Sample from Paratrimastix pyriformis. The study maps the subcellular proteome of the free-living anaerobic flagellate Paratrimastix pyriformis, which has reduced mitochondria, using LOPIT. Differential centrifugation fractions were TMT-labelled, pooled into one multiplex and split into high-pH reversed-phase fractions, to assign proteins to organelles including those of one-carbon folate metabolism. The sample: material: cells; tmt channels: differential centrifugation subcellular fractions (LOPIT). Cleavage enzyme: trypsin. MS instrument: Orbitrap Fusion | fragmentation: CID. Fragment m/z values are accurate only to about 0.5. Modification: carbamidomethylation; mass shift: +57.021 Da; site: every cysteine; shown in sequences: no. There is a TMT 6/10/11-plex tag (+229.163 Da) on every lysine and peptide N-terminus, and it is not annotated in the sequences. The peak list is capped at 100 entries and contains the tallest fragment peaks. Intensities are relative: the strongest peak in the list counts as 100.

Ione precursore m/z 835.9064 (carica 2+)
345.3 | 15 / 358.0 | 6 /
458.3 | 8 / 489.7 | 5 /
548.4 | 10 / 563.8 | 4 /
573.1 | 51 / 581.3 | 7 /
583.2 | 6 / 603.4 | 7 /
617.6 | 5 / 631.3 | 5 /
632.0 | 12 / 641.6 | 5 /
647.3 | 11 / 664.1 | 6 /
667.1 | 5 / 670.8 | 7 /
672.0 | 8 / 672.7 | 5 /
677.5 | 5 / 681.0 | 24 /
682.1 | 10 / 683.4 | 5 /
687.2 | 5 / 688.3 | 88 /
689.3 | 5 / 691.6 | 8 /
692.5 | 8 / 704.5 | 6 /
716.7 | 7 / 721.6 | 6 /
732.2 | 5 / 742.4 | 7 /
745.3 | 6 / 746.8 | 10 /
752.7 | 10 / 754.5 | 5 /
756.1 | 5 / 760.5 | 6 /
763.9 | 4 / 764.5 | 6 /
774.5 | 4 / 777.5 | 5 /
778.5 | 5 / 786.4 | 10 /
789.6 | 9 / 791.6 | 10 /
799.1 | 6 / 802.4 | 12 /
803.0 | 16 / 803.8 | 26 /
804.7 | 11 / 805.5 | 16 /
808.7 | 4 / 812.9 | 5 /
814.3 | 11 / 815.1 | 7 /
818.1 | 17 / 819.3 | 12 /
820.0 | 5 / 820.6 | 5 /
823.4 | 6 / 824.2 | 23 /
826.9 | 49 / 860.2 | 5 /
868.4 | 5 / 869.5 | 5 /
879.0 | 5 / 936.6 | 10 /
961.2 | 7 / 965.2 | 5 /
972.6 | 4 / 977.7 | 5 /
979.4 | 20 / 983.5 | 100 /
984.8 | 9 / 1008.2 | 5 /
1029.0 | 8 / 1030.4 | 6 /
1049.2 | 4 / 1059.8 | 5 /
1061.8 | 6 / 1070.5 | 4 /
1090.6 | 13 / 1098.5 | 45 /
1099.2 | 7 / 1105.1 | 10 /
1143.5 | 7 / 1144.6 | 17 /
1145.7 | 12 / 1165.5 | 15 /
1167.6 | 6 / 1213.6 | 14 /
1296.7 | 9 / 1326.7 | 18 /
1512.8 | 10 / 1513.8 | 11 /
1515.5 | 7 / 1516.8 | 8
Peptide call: DIDDGSFWMSLR
Confidence: confident
Elemental formula: C71[13C]4H112N17[15N]O23S
Theoretical neutral mass: 1669.7973 Da
Precursor mass error: +0.6 ppm
Share of listed intensity explained: 41%
Protein match: Calpain-type cysteine protease ADL1 (PAPYR_1126, A0ABQ8V085)
Organism: Paratrimastix pyriformis
Neutral mass: 1669.798 Da
Stretches of unproven order: S6-F7, S10-R12
Peaks accounted for: b1 (345.3), b2 (458.3), b3 (573.1), b4 (688.3), b4 isotope (689.3), y5 (692.5), b5 (745.3), b6-H2O (814.3), parent-H2O 2+ (826.9), b7 (979.4), y8 (983.5), y9 (1098.5), b8 (1165.5), y10 (1213.6), b9 (1296.7), y11 (1326.7)